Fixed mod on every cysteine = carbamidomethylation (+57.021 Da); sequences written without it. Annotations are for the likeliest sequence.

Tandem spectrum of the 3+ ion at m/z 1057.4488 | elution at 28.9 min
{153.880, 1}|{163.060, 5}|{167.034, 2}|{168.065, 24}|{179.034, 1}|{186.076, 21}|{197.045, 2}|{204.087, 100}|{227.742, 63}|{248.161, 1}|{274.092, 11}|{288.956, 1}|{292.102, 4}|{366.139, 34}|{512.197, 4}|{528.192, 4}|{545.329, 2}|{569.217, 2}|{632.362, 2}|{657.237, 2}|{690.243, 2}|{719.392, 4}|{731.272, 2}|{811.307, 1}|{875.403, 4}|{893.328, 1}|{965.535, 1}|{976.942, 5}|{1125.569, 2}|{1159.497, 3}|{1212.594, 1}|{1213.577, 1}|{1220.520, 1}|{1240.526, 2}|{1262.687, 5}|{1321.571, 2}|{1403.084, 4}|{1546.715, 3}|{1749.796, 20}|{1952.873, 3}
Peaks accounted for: y2 +TK = 248.16, y5 +PSI = 545.33, y6 +S = 632.36, y7 +S = 719.39, y9 +FV = 965.54, y10 +C = 1125.57, y11 +S = 1212.59, b7-17 = 811.31, HexNAc-2H2O = 168.07, HexNAc-H2O = 186.08, HexNAc = 204.09, HexHexNAc = 366.14, Hex2HexNAc = 528.19, Y1^2 = 875.40, Y2^2 = 976.94, Y0 = 1546.72, Y1 = 1749.80, Y2 = 1952.87
Peptide call: GNYSCFVSSPSITK with an N-glycan of about 1623 Da, composition not settled, taking the precursor as the M+1 isotope peak
Match probability: 90%
Precursor neutral mass: 3169.325 Da

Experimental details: Digestion was done with trypsin. These are HCD spectra.